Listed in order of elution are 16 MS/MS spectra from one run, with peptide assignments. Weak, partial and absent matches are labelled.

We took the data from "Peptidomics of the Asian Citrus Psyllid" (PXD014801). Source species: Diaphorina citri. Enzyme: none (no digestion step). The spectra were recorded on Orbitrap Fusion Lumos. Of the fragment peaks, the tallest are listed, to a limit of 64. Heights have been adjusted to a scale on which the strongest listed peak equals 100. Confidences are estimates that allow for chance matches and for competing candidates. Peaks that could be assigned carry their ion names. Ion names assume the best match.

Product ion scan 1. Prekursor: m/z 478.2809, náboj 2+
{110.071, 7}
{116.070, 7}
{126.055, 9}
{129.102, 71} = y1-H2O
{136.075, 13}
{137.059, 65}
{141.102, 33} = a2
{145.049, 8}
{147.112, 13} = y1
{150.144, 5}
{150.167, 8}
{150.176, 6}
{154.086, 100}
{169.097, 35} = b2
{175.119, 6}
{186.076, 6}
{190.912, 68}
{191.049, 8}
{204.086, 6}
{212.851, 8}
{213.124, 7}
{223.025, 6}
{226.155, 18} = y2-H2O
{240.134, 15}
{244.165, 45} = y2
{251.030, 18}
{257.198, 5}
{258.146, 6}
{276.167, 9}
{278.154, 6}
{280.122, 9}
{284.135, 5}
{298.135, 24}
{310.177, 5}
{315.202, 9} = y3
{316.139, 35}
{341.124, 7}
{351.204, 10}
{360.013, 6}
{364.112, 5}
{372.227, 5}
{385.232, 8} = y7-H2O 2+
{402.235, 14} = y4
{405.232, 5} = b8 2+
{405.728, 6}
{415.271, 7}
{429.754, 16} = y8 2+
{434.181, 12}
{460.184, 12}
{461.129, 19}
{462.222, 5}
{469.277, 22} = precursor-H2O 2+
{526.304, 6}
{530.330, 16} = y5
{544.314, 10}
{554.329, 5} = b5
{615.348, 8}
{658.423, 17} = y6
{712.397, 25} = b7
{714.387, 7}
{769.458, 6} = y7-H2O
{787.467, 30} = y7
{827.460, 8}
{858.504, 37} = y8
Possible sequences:
#1 PAEKKSAPK | very high, 99%

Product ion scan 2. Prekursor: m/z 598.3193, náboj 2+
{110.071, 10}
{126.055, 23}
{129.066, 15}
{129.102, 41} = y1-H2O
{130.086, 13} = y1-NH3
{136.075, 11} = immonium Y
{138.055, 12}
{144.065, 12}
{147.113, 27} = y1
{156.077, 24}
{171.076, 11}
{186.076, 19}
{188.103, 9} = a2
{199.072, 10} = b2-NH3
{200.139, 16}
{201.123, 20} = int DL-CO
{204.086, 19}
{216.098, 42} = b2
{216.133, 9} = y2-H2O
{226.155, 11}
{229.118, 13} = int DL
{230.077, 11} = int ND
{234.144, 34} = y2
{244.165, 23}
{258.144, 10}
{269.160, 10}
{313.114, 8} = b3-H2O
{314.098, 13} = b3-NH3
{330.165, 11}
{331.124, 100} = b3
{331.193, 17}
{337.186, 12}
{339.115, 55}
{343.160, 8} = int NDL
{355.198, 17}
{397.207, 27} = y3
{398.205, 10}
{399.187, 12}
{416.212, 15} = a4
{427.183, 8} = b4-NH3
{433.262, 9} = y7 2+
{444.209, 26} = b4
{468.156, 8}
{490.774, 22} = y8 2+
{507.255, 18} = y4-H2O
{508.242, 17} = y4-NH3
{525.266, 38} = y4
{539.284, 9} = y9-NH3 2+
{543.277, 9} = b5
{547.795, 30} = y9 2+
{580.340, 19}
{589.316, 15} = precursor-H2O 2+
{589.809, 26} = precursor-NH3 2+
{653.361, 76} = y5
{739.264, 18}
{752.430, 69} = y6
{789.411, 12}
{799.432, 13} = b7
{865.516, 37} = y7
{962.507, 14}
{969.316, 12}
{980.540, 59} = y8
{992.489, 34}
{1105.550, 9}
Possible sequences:
#1 TNDLVKQYSK | very high, 99%

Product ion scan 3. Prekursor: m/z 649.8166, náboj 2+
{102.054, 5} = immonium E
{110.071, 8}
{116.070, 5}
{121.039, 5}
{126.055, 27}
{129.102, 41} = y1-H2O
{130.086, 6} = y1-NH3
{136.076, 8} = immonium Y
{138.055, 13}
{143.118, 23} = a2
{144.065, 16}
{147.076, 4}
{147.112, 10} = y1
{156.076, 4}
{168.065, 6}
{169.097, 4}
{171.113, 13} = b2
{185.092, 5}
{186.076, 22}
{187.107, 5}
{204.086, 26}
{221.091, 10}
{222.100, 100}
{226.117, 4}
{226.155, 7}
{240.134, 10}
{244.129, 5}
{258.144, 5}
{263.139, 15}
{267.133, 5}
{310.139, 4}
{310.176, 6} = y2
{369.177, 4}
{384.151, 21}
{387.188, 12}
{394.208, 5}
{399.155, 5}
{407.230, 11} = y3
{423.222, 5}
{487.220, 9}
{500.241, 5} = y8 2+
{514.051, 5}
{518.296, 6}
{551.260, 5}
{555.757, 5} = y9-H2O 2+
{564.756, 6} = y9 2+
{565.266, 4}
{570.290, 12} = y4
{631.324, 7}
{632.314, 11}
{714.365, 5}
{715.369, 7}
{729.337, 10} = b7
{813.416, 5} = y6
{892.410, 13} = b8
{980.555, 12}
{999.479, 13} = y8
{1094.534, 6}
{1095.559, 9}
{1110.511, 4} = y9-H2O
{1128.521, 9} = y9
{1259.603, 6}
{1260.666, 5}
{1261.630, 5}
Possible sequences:
#1 GLEGEKDYPYK | very high, 99%

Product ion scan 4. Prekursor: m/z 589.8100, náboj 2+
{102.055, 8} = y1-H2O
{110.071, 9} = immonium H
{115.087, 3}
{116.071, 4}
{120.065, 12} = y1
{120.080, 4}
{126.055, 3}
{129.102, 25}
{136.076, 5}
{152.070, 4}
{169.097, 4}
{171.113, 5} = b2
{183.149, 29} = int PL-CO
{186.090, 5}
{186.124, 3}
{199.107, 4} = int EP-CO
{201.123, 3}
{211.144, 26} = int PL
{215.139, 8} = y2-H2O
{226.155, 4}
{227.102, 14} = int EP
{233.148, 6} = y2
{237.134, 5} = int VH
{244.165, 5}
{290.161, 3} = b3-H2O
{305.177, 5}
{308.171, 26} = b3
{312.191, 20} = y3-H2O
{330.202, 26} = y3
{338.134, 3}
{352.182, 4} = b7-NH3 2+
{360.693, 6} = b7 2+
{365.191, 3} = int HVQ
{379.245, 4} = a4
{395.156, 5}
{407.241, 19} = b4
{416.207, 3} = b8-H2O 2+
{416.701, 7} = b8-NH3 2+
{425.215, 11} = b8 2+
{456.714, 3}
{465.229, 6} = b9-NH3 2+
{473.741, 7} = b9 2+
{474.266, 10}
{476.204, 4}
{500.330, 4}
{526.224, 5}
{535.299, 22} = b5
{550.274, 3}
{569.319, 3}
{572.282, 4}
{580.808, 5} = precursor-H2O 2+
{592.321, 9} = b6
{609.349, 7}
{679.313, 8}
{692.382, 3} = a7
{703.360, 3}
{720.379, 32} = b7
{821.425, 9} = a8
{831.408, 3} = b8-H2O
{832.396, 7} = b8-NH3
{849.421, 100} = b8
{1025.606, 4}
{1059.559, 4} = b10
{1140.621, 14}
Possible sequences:
#1 AVHVQGQEPLT | very high, 99%

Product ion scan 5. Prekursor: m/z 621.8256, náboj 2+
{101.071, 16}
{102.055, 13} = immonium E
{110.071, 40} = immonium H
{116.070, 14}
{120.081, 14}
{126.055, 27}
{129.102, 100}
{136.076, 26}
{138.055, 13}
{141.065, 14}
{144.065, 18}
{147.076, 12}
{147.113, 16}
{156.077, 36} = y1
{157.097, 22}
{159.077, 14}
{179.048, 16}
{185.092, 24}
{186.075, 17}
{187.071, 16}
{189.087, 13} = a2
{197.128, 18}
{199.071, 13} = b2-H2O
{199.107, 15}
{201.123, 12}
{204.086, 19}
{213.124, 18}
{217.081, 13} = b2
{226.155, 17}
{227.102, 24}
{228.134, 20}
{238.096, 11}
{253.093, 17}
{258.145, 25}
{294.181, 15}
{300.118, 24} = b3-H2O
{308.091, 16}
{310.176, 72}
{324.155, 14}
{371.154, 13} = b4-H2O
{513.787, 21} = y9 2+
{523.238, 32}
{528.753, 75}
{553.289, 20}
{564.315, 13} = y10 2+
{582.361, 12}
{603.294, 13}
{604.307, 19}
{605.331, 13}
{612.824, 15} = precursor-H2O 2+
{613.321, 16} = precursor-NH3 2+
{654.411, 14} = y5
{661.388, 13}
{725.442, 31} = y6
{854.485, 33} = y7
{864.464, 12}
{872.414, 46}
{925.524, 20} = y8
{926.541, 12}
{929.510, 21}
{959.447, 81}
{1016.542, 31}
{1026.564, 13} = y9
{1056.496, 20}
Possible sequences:
#1 DTTAEATKRLH | very high, 99%

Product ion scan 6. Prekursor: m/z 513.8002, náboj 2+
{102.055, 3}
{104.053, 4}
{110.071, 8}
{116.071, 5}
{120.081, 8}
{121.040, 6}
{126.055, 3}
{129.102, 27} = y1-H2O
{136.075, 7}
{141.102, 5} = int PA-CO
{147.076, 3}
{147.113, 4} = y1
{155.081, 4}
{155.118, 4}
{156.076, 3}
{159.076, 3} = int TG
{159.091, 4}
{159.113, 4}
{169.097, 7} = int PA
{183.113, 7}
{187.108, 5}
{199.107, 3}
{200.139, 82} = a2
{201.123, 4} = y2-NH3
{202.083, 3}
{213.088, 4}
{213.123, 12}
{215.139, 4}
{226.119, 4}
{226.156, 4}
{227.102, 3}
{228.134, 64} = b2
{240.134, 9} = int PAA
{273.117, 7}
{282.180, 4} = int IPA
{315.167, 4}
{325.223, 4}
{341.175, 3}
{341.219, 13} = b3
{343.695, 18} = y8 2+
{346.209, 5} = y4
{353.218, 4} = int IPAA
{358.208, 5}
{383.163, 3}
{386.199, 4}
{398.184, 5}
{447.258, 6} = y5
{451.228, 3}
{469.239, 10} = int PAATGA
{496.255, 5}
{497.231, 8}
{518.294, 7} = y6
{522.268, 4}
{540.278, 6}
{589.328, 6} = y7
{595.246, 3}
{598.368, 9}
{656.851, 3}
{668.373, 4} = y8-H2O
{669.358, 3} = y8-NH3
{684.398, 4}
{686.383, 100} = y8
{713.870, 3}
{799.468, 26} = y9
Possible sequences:
#1 NIIPAATGAAK | very high, 99%

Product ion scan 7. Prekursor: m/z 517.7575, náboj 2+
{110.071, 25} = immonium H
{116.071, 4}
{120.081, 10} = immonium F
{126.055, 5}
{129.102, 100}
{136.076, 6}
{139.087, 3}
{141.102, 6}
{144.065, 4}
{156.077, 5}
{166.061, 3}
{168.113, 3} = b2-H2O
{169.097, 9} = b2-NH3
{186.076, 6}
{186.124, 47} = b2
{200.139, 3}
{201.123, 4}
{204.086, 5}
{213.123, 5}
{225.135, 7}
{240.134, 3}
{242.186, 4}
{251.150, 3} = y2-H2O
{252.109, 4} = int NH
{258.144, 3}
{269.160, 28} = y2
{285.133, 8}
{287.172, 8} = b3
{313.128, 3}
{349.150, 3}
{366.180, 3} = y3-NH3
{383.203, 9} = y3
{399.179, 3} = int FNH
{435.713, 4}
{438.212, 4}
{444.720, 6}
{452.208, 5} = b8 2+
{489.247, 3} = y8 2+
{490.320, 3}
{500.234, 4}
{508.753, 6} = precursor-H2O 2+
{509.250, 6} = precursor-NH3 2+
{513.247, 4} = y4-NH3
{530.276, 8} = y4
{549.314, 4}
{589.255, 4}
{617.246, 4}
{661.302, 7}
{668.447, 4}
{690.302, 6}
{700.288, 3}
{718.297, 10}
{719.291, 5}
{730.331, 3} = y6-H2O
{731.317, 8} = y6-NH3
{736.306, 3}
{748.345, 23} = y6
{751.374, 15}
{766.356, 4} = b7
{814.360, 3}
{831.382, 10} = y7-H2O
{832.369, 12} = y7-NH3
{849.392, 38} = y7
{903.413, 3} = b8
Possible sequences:
#1 GKTSMFNHI | very high, 99%

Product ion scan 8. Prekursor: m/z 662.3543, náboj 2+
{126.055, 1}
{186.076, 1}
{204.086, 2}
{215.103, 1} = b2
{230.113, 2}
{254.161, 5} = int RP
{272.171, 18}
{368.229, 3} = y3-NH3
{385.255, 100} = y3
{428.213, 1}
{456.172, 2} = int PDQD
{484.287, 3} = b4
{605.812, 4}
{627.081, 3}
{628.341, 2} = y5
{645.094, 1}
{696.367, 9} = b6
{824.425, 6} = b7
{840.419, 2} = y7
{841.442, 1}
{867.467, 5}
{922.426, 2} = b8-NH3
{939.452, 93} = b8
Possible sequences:
#1 DVLRPDQDPRI | very high, 98%

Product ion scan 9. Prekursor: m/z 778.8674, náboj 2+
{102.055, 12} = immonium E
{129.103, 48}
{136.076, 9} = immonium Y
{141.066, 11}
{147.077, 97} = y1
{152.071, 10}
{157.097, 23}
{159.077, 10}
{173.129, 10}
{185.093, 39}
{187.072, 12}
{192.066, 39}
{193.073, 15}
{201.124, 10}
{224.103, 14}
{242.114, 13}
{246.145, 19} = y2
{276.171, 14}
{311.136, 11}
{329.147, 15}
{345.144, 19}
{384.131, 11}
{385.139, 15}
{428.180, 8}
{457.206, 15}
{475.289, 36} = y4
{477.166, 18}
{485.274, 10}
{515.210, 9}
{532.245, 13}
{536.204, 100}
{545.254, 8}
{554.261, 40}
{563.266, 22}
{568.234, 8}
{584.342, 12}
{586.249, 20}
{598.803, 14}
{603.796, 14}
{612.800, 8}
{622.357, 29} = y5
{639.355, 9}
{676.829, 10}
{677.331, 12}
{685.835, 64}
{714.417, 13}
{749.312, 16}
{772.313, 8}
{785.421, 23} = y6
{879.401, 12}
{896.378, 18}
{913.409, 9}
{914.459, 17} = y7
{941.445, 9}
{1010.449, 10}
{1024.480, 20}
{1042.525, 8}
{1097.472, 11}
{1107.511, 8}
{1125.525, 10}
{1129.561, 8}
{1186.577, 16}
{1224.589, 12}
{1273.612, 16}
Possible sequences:
#1 NNREEEYFKTVQ | moderate, 80%

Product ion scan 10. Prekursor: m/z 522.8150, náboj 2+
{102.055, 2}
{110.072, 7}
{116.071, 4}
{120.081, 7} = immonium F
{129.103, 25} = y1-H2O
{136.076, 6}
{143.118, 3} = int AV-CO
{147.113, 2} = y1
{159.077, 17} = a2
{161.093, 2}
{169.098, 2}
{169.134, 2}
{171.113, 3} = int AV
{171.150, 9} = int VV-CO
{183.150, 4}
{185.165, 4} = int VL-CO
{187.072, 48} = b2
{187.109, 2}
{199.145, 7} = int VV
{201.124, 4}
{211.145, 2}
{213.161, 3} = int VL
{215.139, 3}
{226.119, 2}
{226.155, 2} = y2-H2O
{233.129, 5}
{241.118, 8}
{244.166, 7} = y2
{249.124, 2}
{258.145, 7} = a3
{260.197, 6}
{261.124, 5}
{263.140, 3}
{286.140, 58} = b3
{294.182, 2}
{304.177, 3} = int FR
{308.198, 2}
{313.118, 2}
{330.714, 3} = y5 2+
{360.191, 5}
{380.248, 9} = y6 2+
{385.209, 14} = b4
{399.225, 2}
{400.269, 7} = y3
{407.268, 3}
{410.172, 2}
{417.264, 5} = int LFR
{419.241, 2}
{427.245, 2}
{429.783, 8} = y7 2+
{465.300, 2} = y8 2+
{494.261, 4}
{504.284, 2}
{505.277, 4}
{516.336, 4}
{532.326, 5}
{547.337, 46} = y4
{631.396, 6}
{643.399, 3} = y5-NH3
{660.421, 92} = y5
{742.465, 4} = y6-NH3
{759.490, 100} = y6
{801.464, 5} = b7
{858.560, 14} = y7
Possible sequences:
#1 DAVVLFRPK | very high, 99%

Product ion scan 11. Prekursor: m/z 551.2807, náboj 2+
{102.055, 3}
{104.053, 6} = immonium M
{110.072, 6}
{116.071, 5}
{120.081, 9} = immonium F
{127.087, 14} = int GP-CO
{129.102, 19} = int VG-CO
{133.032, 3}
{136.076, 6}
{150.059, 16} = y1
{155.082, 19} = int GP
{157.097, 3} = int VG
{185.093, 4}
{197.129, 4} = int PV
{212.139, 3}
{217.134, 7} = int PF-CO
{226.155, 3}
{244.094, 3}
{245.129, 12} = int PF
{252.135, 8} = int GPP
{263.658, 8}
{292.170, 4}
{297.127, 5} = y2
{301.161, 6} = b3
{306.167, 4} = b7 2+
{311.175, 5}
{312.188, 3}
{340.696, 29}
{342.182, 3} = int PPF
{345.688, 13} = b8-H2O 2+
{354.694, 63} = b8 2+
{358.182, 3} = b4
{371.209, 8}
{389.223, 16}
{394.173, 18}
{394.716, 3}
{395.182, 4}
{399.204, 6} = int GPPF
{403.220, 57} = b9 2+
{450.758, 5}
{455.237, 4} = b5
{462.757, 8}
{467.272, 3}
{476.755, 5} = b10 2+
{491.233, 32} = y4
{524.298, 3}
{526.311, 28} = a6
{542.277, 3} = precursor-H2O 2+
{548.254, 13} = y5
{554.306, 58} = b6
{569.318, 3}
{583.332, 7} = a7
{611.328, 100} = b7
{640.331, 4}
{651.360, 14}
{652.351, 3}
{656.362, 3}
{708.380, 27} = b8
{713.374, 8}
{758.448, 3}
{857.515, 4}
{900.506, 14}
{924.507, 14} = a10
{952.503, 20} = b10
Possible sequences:
#1 SGRGPVGPPFM | very high, 98%

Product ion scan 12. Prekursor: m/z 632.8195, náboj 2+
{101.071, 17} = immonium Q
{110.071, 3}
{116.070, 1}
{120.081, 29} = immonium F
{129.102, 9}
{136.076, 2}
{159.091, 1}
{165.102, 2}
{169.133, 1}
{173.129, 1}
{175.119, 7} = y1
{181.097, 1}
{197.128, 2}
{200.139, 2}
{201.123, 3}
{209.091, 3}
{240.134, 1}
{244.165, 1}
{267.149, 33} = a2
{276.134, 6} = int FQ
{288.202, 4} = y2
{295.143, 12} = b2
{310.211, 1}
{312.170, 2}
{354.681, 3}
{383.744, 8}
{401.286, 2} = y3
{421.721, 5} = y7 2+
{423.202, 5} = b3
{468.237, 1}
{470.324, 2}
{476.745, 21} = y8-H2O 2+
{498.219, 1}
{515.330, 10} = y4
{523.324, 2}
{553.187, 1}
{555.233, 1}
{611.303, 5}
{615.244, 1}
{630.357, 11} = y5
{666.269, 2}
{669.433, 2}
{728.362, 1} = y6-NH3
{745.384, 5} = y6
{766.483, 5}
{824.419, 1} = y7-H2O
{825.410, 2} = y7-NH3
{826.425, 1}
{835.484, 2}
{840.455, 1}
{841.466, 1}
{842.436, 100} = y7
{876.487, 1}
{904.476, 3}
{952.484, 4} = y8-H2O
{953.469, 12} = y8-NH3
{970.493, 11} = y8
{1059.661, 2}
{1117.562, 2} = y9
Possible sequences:
#1 FFQPDDNLLR | very high, 99%

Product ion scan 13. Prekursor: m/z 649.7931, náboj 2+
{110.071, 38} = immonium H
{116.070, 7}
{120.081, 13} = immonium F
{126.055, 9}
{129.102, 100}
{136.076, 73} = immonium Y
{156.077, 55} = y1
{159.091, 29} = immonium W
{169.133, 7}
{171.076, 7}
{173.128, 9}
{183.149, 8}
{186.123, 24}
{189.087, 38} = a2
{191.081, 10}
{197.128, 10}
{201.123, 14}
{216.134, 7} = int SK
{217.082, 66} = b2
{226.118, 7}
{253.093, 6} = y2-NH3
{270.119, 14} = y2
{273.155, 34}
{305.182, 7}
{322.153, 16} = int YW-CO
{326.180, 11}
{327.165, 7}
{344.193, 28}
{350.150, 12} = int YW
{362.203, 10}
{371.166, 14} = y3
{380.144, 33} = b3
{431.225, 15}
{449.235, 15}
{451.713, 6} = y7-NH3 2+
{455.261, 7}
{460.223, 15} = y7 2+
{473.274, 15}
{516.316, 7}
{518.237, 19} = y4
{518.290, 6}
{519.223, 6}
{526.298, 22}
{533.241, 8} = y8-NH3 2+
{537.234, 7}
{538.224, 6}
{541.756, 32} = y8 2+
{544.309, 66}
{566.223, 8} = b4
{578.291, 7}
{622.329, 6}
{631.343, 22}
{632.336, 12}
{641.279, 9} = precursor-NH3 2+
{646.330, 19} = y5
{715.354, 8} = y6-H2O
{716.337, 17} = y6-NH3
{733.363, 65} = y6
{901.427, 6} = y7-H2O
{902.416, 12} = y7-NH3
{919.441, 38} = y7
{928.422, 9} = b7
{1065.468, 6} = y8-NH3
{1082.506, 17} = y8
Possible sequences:
#1 SEYWSKFTNH | very high, 99%

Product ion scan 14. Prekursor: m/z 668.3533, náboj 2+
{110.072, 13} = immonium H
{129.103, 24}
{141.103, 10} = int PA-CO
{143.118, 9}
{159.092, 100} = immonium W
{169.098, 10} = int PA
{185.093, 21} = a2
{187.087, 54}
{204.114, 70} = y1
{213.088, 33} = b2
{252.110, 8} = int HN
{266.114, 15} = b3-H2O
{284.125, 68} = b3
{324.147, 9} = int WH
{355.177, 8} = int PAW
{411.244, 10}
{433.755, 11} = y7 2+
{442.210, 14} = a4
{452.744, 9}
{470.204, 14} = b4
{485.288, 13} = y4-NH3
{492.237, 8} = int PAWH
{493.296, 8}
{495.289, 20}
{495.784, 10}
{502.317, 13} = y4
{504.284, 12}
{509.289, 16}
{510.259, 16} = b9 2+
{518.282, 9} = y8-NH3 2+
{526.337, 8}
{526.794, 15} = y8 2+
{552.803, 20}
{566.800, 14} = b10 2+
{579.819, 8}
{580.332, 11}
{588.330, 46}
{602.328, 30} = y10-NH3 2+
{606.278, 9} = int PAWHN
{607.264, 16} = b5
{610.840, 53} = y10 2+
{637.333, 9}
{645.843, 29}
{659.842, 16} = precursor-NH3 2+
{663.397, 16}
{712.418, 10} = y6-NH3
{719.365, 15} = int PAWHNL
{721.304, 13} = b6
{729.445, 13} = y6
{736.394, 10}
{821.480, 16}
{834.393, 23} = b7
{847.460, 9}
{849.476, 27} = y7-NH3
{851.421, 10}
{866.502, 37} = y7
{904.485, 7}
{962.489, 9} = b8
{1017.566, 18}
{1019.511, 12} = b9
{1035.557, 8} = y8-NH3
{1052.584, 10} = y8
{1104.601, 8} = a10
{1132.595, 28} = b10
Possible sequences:
#1 DPAWHNLKGLW-[-0.9840] | very high, 99%

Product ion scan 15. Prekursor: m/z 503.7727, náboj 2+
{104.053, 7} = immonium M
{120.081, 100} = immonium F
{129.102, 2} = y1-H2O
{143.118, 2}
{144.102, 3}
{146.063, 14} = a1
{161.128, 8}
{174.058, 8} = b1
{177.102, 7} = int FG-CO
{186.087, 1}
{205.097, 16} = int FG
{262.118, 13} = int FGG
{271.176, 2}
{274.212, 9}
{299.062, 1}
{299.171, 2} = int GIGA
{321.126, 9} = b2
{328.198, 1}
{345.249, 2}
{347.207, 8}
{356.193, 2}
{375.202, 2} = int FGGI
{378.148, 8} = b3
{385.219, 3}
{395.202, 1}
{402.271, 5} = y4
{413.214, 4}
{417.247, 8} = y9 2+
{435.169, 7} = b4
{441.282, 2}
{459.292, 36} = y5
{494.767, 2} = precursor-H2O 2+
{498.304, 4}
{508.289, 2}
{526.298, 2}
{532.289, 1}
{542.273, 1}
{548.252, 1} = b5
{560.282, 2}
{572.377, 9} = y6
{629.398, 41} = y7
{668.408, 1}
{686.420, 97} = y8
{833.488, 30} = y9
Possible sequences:
#1 [+42.0106]-MFGGIGAALK | very high, 98%

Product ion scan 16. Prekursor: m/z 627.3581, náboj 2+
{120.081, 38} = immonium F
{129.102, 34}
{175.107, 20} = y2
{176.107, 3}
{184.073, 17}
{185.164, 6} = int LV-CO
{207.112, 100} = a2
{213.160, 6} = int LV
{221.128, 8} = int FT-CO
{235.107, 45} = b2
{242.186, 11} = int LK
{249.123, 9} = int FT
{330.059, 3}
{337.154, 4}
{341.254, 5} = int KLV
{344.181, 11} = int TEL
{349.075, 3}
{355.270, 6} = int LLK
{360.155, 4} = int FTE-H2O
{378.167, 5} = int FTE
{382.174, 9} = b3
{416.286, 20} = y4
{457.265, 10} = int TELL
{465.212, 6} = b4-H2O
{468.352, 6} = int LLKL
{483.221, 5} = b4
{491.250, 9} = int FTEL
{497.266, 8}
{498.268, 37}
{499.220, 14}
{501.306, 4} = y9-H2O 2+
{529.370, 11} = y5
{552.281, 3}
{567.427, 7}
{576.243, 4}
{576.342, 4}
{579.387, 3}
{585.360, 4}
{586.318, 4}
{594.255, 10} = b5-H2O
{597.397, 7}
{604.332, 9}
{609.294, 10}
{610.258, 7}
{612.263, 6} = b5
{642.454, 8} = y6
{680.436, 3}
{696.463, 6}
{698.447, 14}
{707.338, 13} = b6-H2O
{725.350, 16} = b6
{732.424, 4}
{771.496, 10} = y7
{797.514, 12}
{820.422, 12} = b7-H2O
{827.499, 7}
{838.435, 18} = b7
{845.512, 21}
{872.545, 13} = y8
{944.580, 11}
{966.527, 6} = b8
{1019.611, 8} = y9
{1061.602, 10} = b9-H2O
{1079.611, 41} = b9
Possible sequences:
#1 SFFTELLKLVG | very high, 99%